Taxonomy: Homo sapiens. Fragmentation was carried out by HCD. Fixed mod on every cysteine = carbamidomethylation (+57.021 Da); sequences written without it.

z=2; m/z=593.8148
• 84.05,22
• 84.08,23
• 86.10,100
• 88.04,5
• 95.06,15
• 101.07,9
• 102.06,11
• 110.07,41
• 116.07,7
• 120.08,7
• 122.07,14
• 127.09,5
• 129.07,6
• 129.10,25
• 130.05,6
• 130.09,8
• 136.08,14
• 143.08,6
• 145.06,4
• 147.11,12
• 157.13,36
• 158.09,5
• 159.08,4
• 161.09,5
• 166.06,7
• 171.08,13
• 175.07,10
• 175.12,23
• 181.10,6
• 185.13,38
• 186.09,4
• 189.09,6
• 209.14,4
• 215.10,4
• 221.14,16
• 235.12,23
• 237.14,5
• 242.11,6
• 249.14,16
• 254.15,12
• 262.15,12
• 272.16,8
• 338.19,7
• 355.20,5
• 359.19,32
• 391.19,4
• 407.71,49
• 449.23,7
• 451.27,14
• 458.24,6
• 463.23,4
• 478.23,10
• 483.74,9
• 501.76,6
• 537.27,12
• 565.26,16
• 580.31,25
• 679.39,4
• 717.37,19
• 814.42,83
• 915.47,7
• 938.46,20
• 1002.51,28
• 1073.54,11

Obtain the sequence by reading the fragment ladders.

Taking the precursor at m/z 593.8148 with its charge of 2+, we get a neutral mass of 1185.615 Da.

y series read C-terminus first; origin at water plus a proton (19.018):
y1 175.12: +156.10 = R
y2 338.19: +163.07 = Y
y3 451.27: +113.08 = L/I
y4 580.31: +129.04 = E
y5 717.37: +137.06 = H
y6 814.42: +97.05 = P
y7 915.47: +101.05 = T
y8 1002.51: +87.04 = S
y9 1073.54: +71.03 = A
The whole peptide (MH+) lies 113.08 above the last y ion, matching L/I

b fragments, read from the N-terminus, starting with one proton (1.007):
b2 185.13: +184.12 = a gap consistent with A + L/I
b3 272.16: +87.03 = S

matched_peptide = IASTPHELYR; calculated_mass = 1185.614 Da. The masses do not tell L from I, so that choice is not read from the ladders.

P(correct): 0.99
Fragment ions: L/I immonium (86.10), y6 (814.42), y6++ (407.71), H immonium (110.07), b2 (185.13), a2 (157.13), y5++ (359.19), y8 (1002.51), y4 (580.31), y1 (175.12), int PH (235.12), E-H2O immonium (84.05), y5 (717.37), y3 (451.27), Y immonium (136.08), int ST-H2O (171.08), y9++ (537.27), b3-H2O (254.15), E immonium (102.06), y9 (1073.54), b3 (272.16), y7-H2O++ (449.23), y2 (338.19), y7 (915.47), y7++ (458.24), int ST (189.09), y8++ (501.76), int ST-CO (161.09), y1-NH3 (158.09), b4-H2O (355.20), int AS (159.08)